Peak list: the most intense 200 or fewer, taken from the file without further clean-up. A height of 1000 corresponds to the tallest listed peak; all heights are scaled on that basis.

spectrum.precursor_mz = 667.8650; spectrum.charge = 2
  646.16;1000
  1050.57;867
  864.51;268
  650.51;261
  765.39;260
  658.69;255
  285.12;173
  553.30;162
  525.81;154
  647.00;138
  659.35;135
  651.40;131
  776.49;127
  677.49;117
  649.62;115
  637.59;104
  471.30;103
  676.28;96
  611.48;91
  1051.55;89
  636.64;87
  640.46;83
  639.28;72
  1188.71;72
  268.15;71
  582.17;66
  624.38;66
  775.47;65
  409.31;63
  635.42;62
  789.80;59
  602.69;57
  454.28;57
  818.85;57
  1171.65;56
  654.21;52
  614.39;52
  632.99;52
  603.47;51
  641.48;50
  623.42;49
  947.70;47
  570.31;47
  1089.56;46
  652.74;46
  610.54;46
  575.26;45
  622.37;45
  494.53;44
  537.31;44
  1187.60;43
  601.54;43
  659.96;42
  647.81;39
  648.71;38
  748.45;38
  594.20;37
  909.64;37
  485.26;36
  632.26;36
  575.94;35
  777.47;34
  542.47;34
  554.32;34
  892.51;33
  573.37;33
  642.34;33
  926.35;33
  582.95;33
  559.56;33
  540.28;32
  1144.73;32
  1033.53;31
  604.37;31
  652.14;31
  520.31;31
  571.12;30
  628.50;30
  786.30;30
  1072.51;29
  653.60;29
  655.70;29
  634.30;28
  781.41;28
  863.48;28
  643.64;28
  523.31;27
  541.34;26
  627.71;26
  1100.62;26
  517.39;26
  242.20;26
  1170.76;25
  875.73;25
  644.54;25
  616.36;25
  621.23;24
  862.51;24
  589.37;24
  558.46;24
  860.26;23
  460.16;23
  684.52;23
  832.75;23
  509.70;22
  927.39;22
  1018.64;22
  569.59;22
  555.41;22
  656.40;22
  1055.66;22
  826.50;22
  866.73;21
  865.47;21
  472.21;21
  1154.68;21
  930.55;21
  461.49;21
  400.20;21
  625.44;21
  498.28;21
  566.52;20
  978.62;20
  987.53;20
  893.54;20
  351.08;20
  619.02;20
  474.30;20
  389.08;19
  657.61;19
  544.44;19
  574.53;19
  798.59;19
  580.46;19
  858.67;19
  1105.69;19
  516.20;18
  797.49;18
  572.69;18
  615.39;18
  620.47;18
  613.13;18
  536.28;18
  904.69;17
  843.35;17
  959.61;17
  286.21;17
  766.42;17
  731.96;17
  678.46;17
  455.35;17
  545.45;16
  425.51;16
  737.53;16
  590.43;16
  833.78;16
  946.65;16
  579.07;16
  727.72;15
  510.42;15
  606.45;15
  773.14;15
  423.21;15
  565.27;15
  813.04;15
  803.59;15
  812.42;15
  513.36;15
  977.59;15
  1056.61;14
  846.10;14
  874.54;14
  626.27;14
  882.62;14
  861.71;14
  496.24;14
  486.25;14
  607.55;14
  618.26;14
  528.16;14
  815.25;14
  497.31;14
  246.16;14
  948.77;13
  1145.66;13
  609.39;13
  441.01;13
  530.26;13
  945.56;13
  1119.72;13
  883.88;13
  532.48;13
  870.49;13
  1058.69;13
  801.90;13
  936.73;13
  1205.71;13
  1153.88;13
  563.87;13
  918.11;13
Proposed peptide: LK[Carbamyl]WVNNQYVK 80%; alternatively [Carbamyl]-LKWVNNQYVK 5%
These differ only in where the modification sits.
From protein: Glutamate--tRNA ligase (gltX, P22250) | Residues: 321-330 | Taxon: Bacillus subtilis | Observed mass: 1333.715 Da
Ions assigned (best match): 1050.57 y8, 864.51 y7, 765.39 y6, 658.69 prec-H2O 2+, 285.12 b2, 553.30 b4-NH3, 525.81 y8 2+, 651.40 y5, 471.30 b3, 611.48 y9 2+, 1051.55 y8 isotope, 1188.71 b9, 268.15 b2-NH3, 409.31 y3, 454.28 b3-NH3, 1171.65 b9-NH3, 570.31 b4, 1089.56 b8, 537.31 y4, 554.32 b4-NH3 isotope, 1033.53 y8-NH3, 520.31 y4-NH3, 1072.51 b8-NH3, 634.30 y5-NH3, 781.41 b6-NH3, 865.47 y7 isotope, 472.21 b3 isotope, 766.42 y6 isotope, 455.35 b3-NH3 isotope

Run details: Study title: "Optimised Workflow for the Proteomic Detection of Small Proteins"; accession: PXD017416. The sample comes from Bacillus subtilis subsp. subtilis str. 168. Sample details: strain: 168 trp+; material: cells; extract: Lys-C digest; method: LTQ Orbitrap Elite, CID. Fragmentation used: CID. The fragment scans are low resolution (about ±0.5 m/z).